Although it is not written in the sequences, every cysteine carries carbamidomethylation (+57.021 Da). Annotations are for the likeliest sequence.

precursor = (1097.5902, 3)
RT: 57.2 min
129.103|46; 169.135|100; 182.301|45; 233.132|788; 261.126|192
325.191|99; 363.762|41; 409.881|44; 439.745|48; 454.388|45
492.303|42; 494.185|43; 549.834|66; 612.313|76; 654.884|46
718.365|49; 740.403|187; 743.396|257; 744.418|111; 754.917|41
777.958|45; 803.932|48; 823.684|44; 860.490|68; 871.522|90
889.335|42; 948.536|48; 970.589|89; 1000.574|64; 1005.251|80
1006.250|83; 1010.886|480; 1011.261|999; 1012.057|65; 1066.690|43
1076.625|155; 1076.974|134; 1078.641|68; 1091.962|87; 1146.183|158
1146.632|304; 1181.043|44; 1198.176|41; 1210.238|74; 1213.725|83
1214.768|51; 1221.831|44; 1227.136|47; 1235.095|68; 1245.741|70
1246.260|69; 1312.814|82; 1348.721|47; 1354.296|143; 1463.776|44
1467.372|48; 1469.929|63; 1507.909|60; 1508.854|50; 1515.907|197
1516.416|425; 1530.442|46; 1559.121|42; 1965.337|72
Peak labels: y6+ 743.396 | y9++ +KVK 549.834 | y28+++ 1010.886 | b2+ +M(ox)I 261.126 | y1-H2O+ 129.103 | a2+ 233.132
Peptide call: M(ox)IPGGLSEAKPATPEIQEIVDKVKPQLEEK (low)
Neutral mass: 3289.749 Da

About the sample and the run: Sample: Homo sapiens. Protease: trypsin. Spectra were acquired by HCD fragmentation.